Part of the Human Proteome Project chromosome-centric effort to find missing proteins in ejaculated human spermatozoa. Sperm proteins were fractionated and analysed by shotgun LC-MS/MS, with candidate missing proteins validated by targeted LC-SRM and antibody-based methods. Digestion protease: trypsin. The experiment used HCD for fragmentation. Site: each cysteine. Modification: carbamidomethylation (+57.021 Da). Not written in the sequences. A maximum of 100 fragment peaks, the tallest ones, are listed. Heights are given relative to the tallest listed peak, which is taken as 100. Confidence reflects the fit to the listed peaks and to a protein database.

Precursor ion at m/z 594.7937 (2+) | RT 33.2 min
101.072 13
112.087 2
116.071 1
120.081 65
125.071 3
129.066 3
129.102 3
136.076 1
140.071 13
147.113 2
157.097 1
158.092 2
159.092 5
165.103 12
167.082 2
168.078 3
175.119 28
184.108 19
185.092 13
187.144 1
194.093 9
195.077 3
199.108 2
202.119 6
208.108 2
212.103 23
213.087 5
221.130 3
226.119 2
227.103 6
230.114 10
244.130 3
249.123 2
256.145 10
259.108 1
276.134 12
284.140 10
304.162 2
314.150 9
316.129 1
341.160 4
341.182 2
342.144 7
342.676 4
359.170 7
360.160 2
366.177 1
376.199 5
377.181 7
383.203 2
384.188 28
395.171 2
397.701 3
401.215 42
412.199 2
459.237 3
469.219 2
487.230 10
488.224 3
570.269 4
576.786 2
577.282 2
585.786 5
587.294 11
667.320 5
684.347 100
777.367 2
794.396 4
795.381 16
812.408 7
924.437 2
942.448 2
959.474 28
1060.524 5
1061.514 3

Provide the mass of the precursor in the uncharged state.
1187.573 Da, the result of (m/z minus 1.00728) times 2.

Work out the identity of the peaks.
175.119 = y1 +R, 304.162 = y2 +E, 401.215 = y3 +P, 587.294 = y4 +W, 684.347 = y5 +P, 342.676 = y5++, 812.408 = y6 +Q, 959.474 = y7 +F, 1060.524 = y8 +T, 230.114 = b2 +QT, 377.181 = b3 +F, 158.092 = y1-NH3, 383.203 = y3-H2O, 384.188 = y3-NH3, 570.269 = y4-NH3, 667.320 = y5-NH3, 794.396 = y6-H2O, 795.381 = y6-NH3, 397.701 = y6-H2O++, 942.448 = y7-NH3, 212.103 = b2-H2O, 213.087 = b2-NH3, 359.170 = b3-H2O, 360.160 = b3-NH3, 487.230 = b4-H2O, 101.072 = a1, 202.119 = a2, 585.786 = p-H2O++, 199.108 = PE-CO internal, 221.130 = TF-CO internal, 226.119 = QP internal, 227.103 = PE internal, 249.123 = TF internal, 256.145 = PW-CO internal, 276.134 = FQ internal, 284.140 = PW internal, 412.199 = QPW internal, 112.087 = imm(R-NH3), 120.081 = imm(F), 159.092 = imm(W)

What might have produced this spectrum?
QTFQPWPER (prob. 99%)

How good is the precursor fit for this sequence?
Against the calculated m/z of 594.7935, the error is +0.4 ppm.

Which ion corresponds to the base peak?
What appears at m/z 684.347 is y5, namely the last 5 residues (PWPER), charge 1+.

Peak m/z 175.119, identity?
The peak at m/z 175.119 is y1: the last residue (R), charge 1+.